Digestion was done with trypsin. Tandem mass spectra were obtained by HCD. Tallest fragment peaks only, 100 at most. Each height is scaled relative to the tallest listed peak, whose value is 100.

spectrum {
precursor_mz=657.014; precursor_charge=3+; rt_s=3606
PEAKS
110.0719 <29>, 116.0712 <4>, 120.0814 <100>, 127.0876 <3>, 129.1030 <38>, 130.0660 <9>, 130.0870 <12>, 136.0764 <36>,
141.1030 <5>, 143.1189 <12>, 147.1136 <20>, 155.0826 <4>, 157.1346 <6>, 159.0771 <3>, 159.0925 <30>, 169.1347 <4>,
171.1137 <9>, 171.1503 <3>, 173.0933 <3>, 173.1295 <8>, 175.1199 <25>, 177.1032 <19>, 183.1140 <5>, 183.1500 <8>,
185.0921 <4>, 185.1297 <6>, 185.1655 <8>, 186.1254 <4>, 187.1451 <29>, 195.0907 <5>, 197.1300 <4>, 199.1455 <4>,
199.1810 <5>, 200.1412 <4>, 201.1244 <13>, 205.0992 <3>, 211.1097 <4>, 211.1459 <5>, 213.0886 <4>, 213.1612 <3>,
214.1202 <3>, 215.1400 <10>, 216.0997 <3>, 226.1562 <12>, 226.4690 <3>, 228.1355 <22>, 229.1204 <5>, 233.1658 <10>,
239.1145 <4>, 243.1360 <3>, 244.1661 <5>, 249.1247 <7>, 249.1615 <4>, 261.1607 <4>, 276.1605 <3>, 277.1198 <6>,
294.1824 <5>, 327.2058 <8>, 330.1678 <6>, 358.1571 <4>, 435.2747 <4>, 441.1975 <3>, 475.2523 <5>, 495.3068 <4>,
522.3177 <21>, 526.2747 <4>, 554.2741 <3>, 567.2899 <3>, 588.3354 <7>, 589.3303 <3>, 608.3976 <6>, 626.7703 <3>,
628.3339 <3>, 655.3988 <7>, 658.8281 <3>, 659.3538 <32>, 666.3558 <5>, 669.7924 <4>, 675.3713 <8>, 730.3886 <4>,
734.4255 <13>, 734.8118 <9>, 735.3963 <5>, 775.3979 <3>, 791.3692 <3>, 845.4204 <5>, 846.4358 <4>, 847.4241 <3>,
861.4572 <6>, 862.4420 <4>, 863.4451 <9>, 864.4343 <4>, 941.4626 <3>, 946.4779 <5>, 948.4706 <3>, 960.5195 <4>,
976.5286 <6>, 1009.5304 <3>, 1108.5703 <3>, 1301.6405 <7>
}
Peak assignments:
129.1030	y1-H2O
159.0925	imm(W)
187.1451	a2
147.1136	y1
130.0870	y1-NH3
215.1400	b2
863.4451	b8-NH3
130.0660	y2-NH3²⁺
675.3713	y6
1301.6405	y11
588.3354	y5
861.4572	y7
330.1678	b3
475.2523	y4
229.1204	y4-H2O²⁺
197.1300	b2-H2O
960.5195	y8
441.1975	PDEV internal
1009.5304	b9
276.1605	y2
Top hit: TLDLPKPDEVWSIAQEK (99%)
PTMs: none
Formula: C89H141N21O29
Monoisotopic mass: 1968.0204 Da
Explained intensity: 25%
Neutral mass: 1968.020 Da
Residues whose order the peaks leave open: T1-L2, L4-K6, P7-E9, A14-Q15